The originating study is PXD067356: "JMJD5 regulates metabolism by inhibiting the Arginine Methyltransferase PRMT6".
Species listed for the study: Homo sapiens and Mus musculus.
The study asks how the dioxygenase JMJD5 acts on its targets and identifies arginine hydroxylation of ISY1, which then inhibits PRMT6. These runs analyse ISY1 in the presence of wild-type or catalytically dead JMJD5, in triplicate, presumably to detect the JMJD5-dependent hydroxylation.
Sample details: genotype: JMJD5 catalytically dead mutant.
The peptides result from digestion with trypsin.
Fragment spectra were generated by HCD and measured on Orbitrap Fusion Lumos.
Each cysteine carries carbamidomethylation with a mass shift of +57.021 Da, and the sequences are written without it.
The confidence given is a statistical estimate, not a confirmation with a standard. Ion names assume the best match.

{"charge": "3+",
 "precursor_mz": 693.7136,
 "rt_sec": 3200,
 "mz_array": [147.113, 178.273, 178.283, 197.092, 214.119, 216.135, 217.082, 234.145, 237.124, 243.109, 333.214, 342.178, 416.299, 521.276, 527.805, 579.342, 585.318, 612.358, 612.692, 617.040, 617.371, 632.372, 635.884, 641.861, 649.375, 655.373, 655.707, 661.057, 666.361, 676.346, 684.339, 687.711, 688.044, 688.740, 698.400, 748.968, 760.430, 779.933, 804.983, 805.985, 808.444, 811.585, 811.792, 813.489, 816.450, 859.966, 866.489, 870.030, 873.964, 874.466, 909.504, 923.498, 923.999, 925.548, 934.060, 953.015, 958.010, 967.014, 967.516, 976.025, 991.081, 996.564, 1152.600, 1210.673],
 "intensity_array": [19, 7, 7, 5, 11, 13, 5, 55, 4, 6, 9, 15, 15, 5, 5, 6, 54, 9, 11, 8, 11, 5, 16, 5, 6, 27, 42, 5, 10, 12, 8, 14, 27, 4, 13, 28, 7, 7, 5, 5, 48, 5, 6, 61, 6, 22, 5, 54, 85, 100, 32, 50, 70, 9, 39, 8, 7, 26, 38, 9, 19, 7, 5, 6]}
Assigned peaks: [(147.113, "y1"), (234.145, "y2"), (333.214, "y3"), (521.276, "y5"), (684.339, "y6"), (612.358, "y16+++"), (655.373, "y17+++"), (527.805, "b9++"), (585.318, "b10++"), (641.861, "b11++"), (698.400, "b12++"), (779.933, "b13++"), (808.444, "b14++"), (873.964, "b15++"), (923.498, "b16++"), (967.014, "b17++"), (216.135, "y2-H2O"), (1152.600, "b10-NH3"), (958.010, "b17-H2O++"), (217.082, "a2"), (687.711, "prec-H2O+++"), (688.044, "prec-NH3+++"), (612.692, "y16+++ iso1"), (655.707, "y17+++ iso1"), (874.466, "b15++ iso1"), (923.999, "b16++ iso1"), (967.516, "b17++ iso1")]
Match: DESIRLRALDLLYGMVSK
Assignment confidence: 99%
Runners-up: none found
Mods: none; Chemical formula: C91H155N25O28S; Theoretical neutral mass: 2078.1194 Da; Explained intensity: 61%; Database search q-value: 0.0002; Residues whose order the peaks leave open: S3-L9